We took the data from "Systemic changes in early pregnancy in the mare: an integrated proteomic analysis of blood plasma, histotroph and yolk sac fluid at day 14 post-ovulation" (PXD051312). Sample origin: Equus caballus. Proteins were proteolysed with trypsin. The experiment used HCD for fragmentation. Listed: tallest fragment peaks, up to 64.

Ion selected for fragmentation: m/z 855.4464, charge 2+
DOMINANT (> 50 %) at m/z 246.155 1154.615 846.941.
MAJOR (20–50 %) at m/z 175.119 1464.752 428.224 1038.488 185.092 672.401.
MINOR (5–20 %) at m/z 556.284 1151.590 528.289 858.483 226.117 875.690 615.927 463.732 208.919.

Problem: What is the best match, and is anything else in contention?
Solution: (ac)-AASRQPQAGELLAEAR, 99%

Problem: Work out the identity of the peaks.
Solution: y_1 175.119, y_2 246.155, y_6 672.401, y_8 858.483, y_11 1154.615, b_2 185.092, b_4 428.224, b_5 556.284, b_10 1038.488, b_11 1151.590, b_14 1464.752, a_5 528.289, prec-NH3++ 846.941, int. QP 226.117

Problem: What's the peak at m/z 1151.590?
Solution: m/z 1151.590 is b_11: the first 11 residues (AASRQPQAGEL), charge 1+.

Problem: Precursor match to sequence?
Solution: Calc. m/z 855.4501, error -4.3 ppm.

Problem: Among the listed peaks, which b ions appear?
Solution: b2, b4, b5, b10, b11 and b14.

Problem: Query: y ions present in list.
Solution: y1, y2, y6, y8 and y11.